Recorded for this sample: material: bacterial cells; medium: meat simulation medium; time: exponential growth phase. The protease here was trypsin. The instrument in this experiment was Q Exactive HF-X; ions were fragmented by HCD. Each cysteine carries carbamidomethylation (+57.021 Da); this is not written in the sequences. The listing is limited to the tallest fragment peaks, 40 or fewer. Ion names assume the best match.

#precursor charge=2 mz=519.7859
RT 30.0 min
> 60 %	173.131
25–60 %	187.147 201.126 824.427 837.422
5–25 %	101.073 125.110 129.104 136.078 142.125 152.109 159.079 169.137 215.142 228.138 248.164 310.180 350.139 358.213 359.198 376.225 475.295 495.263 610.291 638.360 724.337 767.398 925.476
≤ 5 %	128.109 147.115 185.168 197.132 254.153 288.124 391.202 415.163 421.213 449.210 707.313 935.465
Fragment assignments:
- y_1, 147.115
- y_2, 248.164
- y_3, 376.225
- y_4, 475.295
- y_5, 638.360
- y_6, 767.398
- y_7, 824.427
- y_8, 925.476
- b_2, 215.142
- y_1-H2O, 129.104
- y_3-H2O, 358.213
- y_3-NH3, 359.198
- b_2-H2O, 197.132
- b_3-H2O, 254.153
- a_2, 187.147
- int(TGE), 288.124
- int(GEY), 350.139
- int(YVQ), 391.202
- int(GEYV), 449.210
- imm Q, 101.073
- imm Y, 136.078
Possible sequences:
#1 LTGEYVQTK (99%)
Modifications: none; Molecular formula: C46H75N11O16; Error: +17.2 ppm; Bond coverage: 8 of 8; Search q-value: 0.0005; Neutral mass: 1037.557 Da; Residues the ladder does not order: none